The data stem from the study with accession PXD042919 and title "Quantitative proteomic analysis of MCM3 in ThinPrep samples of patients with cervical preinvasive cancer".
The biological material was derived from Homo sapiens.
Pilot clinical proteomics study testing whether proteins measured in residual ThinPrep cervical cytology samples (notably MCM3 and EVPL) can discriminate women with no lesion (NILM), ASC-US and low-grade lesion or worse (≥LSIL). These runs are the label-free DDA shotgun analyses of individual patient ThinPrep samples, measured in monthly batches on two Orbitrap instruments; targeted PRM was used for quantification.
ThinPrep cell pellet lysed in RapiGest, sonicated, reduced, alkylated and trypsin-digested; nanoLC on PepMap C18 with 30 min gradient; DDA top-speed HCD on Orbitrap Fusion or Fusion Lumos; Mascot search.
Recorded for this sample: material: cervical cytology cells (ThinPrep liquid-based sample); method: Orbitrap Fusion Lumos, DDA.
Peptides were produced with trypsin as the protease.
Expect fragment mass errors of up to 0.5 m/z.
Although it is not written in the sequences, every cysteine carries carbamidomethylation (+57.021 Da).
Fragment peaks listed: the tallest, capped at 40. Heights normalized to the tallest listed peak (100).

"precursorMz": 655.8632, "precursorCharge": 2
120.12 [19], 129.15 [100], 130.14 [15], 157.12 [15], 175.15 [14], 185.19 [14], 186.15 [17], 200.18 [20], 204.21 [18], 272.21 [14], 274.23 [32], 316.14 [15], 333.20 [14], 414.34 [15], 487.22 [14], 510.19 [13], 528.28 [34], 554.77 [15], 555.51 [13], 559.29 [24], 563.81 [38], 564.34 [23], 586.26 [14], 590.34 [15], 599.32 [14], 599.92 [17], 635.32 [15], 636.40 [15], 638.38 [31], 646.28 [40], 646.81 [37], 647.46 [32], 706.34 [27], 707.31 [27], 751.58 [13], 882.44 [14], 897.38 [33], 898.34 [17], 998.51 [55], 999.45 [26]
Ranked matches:
#1 LAKTYETTLE(me)K	0.90
Mods: methylation on E10
Formula: C59H99N13O20
Monoisotopic mass: 1309.7129 Da
Mass error: -0.8 ppm
Explained intensity: 47%
Cleavages seen: 5 of 10
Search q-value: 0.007
Protein match: Albumin (ALB, P02768)
Residues: 373-383
Organism: Homo sapiens
Observed mass: 1309.712 Da
Residues whose order the peaks leave open: Y5-E6, T7-K11
Explained peaks:
897.38,y7
998.51,y8
563.81,y9^2
599.32,y10^2
185.19,b2
414.34,b4
706.34,b6
129.15,y1-H2O
272.21,y2-H2O
487.22,y4-NH3
559.29,b5-H2O
157.12,a2
646.81,p-H2O^2
898.34,y7 iso1
999.45,y8 iso1